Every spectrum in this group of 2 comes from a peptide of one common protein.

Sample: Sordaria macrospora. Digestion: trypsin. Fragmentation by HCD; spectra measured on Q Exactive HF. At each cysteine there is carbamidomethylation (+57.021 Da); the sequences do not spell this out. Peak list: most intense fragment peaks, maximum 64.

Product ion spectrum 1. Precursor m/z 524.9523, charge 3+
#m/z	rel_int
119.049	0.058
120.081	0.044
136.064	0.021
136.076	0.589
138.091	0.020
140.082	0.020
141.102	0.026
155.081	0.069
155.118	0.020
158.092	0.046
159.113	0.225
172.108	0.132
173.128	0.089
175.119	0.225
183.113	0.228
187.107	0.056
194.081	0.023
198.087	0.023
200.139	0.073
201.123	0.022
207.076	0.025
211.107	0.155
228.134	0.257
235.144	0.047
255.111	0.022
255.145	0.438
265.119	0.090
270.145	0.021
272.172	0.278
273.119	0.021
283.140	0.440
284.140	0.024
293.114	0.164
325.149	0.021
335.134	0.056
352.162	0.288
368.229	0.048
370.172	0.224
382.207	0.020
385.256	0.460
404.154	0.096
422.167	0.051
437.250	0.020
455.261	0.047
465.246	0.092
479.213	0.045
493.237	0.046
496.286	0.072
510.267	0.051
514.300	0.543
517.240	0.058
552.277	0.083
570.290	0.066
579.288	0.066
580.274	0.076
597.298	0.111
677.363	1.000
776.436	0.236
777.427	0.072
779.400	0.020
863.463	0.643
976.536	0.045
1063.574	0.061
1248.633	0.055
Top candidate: LNPGQSISVYELPR (confidence 99%)
Assignments: 677.363 = y5; 863.463 = y7; 136.076 = imm(Y); 514.300 = y4; 385.256 = y3; 283.140 = internal PGQ; 255.145 = y2-NH3; 272.172 = y2; 228.134 = b2; 776.436 = y6; 183.113 = internal SI-H2O; 175.119 = y1; 159.113 = internal SV-CO; 370.172 = internal PGQS; 293.114 = internal YE; 211.107 = b2-NH3; 597.298 = b6; 265.119 = internal YE-CO; 173.128 = internal SI-CO; 580.274 = b6-NH3; 200.139 = a2; 496.286 = y4-H2O; 155.081 = internal PG; 570.290 = internal PGQSIS; 579.288 = b6-H2O; 1063.574 = y9; 187.107 = internal SV; 510.267 = b5; 368.229 = y3-NH3; 493.237 = b5-NH3; 158.092 = y1-NH3; 479.213 = internal SVYE; 255.111 = internal GQS-H2O; 201.123 = internal SI; 273.119 = internal GQS; 779.400 = b8-H2O; 382.207 = b4

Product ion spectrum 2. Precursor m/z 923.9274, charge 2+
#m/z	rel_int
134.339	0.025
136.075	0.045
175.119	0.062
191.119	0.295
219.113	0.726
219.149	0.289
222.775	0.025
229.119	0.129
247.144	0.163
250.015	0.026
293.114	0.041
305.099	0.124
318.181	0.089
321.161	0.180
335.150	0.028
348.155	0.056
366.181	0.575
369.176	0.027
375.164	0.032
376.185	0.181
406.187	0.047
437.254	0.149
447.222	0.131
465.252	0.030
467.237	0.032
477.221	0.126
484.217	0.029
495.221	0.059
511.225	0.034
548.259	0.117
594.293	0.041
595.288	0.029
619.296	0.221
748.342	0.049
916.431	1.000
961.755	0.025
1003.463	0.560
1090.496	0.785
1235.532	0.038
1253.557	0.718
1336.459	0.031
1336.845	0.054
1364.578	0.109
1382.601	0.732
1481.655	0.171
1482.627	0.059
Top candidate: FAFVEYSSPAEAAAACR (confidence 99%)
Assignments: 916.431 = y9; 1090.496 = y11; 1382.601 = y13; 219.113 = b2; 1253.557 = y12; 366.181 = b3; 1003.463 = y10; 191.119 = a2; 219.149 = internal FV-CO; 619.296 = y6; 376.185 = internal FVE; 247.144 = internal FV; 437.254 = a4; 447.222 = internal AFVE; 229.119 = internal VE; 477.221 = y4; 548.259 = y5; 1364.578 = y13-H2O; 318.181 = internal AFV; 175.119 = y1; 748.342 = y7; 406.187 = y3; 136.075 = imm(Y); 594.293 = b5; 293.114 = internal EY; 465.252 = b4; 335.150 = y2; 369.176 = internal PAEA

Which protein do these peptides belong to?
Eukaryotic translation initiation factor 3 subunit B (PRT1, A0A8S9A3D2).

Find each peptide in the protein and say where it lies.
FAFVEYSSPAEAAAACR (92-108), LNPGQSISVYELPR (308-321).

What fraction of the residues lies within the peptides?
Coverage: 31 of 725 residues, 4%.